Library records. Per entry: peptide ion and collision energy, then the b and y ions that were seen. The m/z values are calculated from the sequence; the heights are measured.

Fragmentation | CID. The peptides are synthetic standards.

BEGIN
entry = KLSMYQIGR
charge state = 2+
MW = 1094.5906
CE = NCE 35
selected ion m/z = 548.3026
mz, rel. int., label
175.119, 1, y1
232.140, 3, y2
242.186, 7, b2
312.165, 2, b5 2+
329.218, 1, b3
345.224, 4, y3
460.259, 3, b4
473.283, 8, y4
484.255, 1, y8 2+
623.322, 3, b5
636.346, 22, y5
751.381, 2, b6
767.387, 14, y6
854.419, 100, y7
864.465, 4, b7
921.486, 1, b8
967.503, 51, y8
END

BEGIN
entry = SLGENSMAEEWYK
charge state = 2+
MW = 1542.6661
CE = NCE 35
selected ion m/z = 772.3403
mz, rel. int., label
258.145, 3, b3
310.176, 16, y2
387.187, 8, b4
496.255, 38, y3
501.230, 9, b5
579.250, 4, y9 2+
588.262, 7, b6
625.298, 49, y4
643.772, 4, y10 2+
672.282, 50, y11 2+
719.303, 14, b7
728.824, 5, y12 2+
754.341, 82, y5
790.340, 4, b8
825.378, 100, y6
919.383, 14, b9
956.418, 43, y7
1043.450, 49, y8
1048.425, 15, b10
1157.493, 57, y9
1234.505, 13, b11
1286.536, 9, y10
1343.557, 57, y11
1397.568, 10, b12
END

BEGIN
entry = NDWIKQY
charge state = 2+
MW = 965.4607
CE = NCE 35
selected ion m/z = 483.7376
mz, rel. int., label
182.081, 89, y1
310.140, 37, y2
329.171, 12, b5 2+
369.203, 7, y5 2+
393.201, 100, b6 2+
438.235, 4, y3
529.241, 8, b4
657.336, 34, b5
737.398, 7, y5
785.394, 43, b6
END

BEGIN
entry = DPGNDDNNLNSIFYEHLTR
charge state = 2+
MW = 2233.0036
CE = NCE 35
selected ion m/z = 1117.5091
mz, rel. int., label
499.178, 2, b5
526.310, 3, y4
655.352, 2, y5
818.416, 5, y6
868.424, 2, y14 2+
955.375, 1, b9
965.484, 10, y7
982.958, 3, y16 2+
1011.469, 16, y17 2+
1059.996, 100, y18 2+
1069.418, 1, b10
1078.568, 4, y8
1165.600, 4, y9
1269.534, 2, b12
1279.643, 5, y10
1392.727, 2, y11
1506.770, 1, y12
1620.813, 4, y13
1735.840, 2, y14
END